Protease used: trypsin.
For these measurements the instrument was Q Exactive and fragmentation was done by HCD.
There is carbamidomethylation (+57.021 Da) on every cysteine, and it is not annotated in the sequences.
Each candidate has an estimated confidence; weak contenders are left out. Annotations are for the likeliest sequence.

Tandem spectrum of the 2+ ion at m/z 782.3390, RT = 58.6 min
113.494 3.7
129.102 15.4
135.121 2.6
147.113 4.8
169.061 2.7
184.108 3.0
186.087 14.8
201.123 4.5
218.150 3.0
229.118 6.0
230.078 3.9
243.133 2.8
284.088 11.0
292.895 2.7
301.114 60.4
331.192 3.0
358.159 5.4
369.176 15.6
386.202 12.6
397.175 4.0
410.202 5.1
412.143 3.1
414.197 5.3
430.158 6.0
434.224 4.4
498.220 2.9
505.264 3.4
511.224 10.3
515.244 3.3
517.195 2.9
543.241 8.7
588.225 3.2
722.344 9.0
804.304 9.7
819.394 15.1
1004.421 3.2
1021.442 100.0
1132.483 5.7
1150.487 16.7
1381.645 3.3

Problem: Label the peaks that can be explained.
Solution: 129.102 (y(1)-H2O), 147.113 (y(1)), 169.061 (b(2)-NH3), 186.087 (b(2)), 201.123 (y(2)-NH3), 218.150 (y(2)), 229.118 (internal-DL), 230.078 (internal-ND), 243.133 (internal-LE), 284.088 (b(3)-NH3), 301.114 (b(3)), 358.159 (internal-DLE), 386.202 (a(4)), 397.175 (y(7)++), 414.197 (b(4)), 434.224 (y(4)), 505.264 (y(5)), 511.224 (y(9)++), 515.244 (a(5)), 543.241 (b(5)), 588.225 (internal-PMCQA), 1004.421 (y(9)-NH3), 1021.442 (y(9)), 1132.483 (y(10)-H2O), 1150.487 (y(10))

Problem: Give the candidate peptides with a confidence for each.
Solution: ANDLEPMCQATDAK, probability 99%